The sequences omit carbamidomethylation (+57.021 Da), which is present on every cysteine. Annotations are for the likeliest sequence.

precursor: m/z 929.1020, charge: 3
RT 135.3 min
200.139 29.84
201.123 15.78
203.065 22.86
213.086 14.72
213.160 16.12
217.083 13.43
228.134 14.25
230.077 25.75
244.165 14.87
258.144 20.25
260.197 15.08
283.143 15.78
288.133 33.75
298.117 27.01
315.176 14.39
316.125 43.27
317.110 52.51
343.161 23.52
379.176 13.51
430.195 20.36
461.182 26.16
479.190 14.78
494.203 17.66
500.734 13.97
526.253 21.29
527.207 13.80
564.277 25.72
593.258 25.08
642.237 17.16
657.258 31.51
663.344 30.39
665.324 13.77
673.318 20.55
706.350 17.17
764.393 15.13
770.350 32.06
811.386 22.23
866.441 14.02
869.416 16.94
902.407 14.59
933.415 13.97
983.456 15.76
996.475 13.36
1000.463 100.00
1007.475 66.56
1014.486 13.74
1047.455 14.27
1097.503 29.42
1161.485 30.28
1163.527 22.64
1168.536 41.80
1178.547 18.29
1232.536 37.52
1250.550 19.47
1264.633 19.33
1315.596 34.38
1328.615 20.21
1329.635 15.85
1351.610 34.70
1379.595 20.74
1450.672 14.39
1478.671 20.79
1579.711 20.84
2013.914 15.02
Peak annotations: 526.253 = y4; 673.318 = y5; 1000.463 = y8; 500.734 = y8^2; 1163.527 = y9; 1250.550 = y10; 1351.610 = y11; 1450.672 = y12; 1579.711 = y13; 902.407 = y15^2; 2013.914 = y17; 1007.475 = y17^2; 1178.547 = y20^2; 203.065 = b2; 317.110 = b3; 430.195 = b4; 869.416 = b8; 258.144 = y2-H2O; 1232.536 = y10-H2O; 527.207 = b5-NH3; 642.237 = b6-NH3; 933.415 = b17-NH3^2; 983.456 = b18-H2O^2; 200.139 = internal NL-CO; 201.123 = internal LS; 228.134 = internal NL; 230.077 = internal DN; 343.161 = internal DNL; 564.277 = internal PLSHE; 663.344 = internal PLSHEV
Peptide call: SDNLNDIPLSHEVTSYPTEFSYEK
P(correct): 99%
Molecular formula: C123H181N29O45 | Monoisotopic mass: 2784.2766 Da | Intensity explained: 52% | Bond coverage: 14 of 23 | Protein's organism: Caenorhabditis elegans | Precursor neutral mass: 2784.284 Da | Residues whose order the peaks leave open: S1-D2, N5-I7, S10-H11, P17-E19, S21-K24

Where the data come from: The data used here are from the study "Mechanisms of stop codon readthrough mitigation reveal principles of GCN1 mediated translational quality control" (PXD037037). Species in the dataset: Caenorhabditis elegans and Homo sapiens. The proteins were cleaved with trypsin. Instrument: Q Exactive HF, HCD.